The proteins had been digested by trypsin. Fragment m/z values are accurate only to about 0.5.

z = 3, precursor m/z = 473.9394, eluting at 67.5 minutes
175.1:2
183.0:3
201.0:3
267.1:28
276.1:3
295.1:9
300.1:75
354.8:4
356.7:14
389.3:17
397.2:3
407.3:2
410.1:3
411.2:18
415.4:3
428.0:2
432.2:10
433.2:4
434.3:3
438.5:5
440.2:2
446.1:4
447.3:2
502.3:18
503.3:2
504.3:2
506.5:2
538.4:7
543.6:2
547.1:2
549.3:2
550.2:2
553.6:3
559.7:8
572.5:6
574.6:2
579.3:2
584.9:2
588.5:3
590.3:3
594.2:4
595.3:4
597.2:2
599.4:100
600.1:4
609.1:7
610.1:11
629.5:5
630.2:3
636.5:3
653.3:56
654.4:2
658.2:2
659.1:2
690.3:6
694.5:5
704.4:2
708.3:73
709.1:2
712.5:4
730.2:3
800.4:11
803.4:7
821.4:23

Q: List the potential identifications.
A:
#1 YLC[+57.0215]TAVLPLLTR (prob. 99%)

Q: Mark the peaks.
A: {"175.1": "y1+", "276.1": "y2+", "389.3": "y3+", "502.3": "y4+", "599.4": "y5+", "300.1": "y5++", "712.5": "y6+", "356.7": "y6++", "708.3": "b6+", "821.4": "b7+", "411.2": "b7++", "803.4": "b7-H2O+", "503.3": "y4+ M+1"}